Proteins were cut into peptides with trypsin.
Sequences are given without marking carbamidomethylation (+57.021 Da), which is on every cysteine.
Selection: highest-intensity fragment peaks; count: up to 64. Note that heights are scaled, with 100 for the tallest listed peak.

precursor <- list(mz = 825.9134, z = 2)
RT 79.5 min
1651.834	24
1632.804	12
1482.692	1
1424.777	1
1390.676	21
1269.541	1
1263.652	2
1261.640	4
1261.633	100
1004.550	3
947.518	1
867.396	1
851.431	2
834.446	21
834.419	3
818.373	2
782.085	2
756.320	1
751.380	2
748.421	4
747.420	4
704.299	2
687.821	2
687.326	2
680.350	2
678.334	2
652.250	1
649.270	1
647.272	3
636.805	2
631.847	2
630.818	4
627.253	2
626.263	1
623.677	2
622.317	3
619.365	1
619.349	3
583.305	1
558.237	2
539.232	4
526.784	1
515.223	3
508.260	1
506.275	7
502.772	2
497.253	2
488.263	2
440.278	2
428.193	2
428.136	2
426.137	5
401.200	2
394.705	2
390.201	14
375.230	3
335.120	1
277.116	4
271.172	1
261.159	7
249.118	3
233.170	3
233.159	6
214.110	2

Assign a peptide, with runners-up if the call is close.
LFEPCGLSQLMSLR, probability 99%

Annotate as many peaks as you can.
y3 at 375.23, y4 at 506.28, y5 at 619.37, y6 at 747.42, y7 at 834.45, y8 at 947.52, y9 at 1004.55, y9^2 at 502.77, y11 at 1261.64, y12 at 1390.68, b2 at 261.16, b3 at 390.20, b6 at 704.30, y2-NH3 at 271.17, y4-H2O at 488.26, y11-H2O^2 at 622.32, y12-NH3^2 at 687.33, int PCGL at 428.19, int PCGLS at 515.22

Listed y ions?
y3, y4, y5, y6, y7, y8, y9, y11 and y12.